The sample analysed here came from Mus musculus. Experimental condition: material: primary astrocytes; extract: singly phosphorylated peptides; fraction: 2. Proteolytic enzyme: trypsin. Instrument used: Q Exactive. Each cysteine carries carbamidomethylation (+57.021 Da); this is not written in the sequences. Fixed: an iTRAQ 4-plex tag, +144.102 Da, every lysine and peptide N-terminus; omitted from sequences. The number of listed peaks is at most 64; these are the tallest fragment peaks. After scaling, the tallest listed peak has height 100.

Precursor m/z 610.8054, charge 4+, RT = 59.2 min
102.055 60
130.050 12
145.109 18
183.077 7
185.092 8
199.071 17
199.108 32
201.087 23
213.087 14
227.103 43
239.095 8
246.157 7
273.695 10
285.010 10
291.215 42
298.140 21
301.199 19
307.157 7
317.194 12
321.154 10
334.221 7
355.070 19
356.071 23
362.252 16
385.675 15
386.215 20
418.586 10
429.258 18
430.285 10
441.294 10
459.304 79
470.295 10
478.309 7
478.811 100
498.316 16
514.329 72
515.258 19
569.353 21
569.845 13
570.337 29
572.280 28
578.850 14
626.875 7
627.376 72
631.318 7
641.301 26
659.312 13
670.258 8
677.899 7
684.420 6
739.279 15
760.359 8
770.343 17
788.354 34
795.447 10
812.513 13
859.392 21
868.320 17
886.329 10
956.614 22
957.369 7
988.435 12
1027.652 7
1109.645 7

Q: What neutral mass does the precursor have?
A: Evaluating 4 × (m/z − 1.00728) gives 2439.192 Da.

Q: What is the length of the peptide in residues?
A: Length: 19 residues.

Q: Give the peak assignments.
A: 102.055 -> imm(E), 145.109 -> cleaved tag, 183.077 -> internal EA-18, 199.108 -> internal TP, 201.087 -> internal EA, 227.103 -> internal PE, 246.157 -> b1, 291.215 -> y1, 298.140 -> internal PEA, 317.194 -> b2, 362.252 -> y2, 386.215 -> b3-98, 418.586 -> y9(3+), 430.285 -> y5(2+), 441.294 -> y3-18, 459.304 -> y3, 470.295 -> y6-17(2+), 478.811 -> y6(2+), 498.316 -> internal PKQ, 514.329 -> y7(2+), 515.258 -> b4-98, 569.353 -> y4-18, 569.845 -> y8-18(2+), 570.337 -> y4-17, 572.280 -> b5-98, 578.850 -> y8(2+), 627.376 -> y9(2+), 659.312 -> b6-98, 670.258 -> b5, 677.899 -> y10(2+), 739.279 -> b6-18, 788.354 -> b7-98, 795.447 -> internal PEAPKQ, 859.392 -> b8-98, 868.320 -> b7-18, 886.329 -> b7, 956.614 -> y6, 957.369 -> b8, 988.435 -> b9-98, 1027.652 -> y7

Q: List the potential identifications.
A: TAS(ph)EGSEAETPEAPKQPAK
Estimated probability: 99%

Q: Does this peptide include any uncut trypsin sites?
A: The enzyme failed to cut after K15, giving a count of 1.

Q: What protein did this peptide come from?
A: La-related protein 7 (Larp7, Q05CL8), residues 251 to 269.